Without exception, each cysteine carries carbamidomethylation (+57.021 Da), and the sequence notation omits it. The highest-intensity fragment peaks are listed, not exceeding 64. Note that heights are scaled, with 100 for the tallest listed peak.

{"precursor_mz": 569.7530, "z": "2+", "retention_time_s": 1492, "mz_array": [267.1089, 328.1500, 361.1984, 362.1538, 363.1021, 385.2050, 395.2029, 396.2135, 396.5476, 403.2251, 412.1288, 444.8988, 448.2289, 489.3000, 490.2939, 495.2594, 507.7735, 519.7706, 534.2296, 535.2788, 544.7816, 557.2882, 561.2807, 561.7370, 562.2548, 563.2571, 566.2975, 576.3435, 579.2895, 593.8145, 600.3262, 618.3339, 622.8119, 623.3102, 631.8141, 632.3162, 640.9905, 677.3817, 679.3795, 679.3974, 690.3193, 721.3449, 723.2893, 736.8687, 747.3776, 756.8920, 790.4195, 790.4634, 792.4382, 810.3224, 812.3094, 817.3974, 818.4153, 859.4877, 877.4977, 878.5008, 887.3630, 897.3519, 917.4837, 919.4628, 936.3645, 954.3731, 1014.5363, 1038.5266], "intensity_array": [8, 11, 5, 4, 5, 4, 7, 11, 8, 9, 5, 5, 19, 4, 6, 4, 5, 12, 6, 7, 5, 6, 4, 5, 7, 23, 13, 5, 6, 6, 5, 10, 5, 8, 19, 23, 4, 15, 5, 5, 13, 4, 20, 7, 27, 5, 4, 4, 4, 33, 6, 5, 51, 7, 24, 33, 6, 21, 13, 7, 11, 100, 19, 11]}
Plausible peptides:
#1 ALGSSCDWSR, 99%
Matched intensity: 31% | Bond coverage: 7 of 9 | Precursor neutral mass: 1137.491 Da | Residues the ladder does not order: W8-R10
What each peak is:
* 448.2289 = y3
* 563.2571 = y4
* 723.2893 = y5
* 362.1538 = y5^2
* 810.3224 = y6
* 897.3519 = y7
* 954.3731 = y8
* 534.2296 = y9^2
* 936.3645 = y8-H2O

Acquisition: The specimen is from Adineta vaga. The digest was prepared with trypsin. Spectra from timsTOF Pro.